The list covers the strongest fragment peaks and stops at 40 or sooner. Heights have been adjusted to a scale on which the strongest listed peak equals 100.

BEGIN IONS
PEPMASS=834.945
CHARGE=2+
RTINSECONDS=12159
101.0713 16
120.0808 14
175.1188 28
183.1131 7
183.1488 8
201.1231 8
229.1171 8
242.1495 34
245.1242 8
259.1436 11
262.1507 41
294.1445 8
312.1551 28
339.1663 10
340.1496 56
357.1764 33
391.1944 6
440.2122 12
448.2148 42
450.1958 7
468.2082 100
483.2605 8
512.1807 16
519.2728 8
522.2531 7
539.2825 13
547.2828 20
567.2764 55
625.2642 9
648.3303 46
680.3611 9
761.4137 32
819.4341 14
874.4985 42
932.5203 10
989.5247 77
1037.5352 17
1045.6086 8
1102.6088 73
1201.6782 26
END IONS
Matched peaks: 175.1188 [y1+ +R], 262.1507 [y2+ +S], 391.1944 [y3+ +E], 448.2148 [y4+ +G], 547.2828 [y5+ +V], 648.3303 [y6+ +T], 761.4137 [y7+ +L], 874.4985 [y8+ +L], 989.5247 [y9+ +D], 1102.6088 [y10+ +I], 1201.6782 [y11+ +V], 340.1496 [b3+ +[-17.0265]-QDL], 468.2082 [b4+ +Q], 567.2764 [b5+ +V], 680.3611 [b6+ +I], 245.1242 [y2-NH3+], 450.1958 [b4-H2O+], 312.1551 [a3+], 440.2122 [a4+], 539.2825 [a5+], 183.1131 [int TV-H2O], 201.1231 [int TV], 229.1171 [int DL], 242.1495 [int LQ], 357.1764 [int DLQ], 101.0713 [imm(Q)]
First choice: [-17.0265]-QDLQVIDLLTVGESR, 0.99
Modified residues: cyclisation to pyroglutamate on the N-terminus; Calculated monoisotopic mass: 1667.8730 Da; Share of listed intensity explained: 85%; Bonds covered: 12 of 14; Source protein: Thrombospondin-3 (THBS3, P49746); Location: 23-37

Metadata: Species: Homo sapiens. Recorded for this sample: material: breast tumour tissue (FFPE) spiked with super-SILAC mix. Fragmentation type: HCD.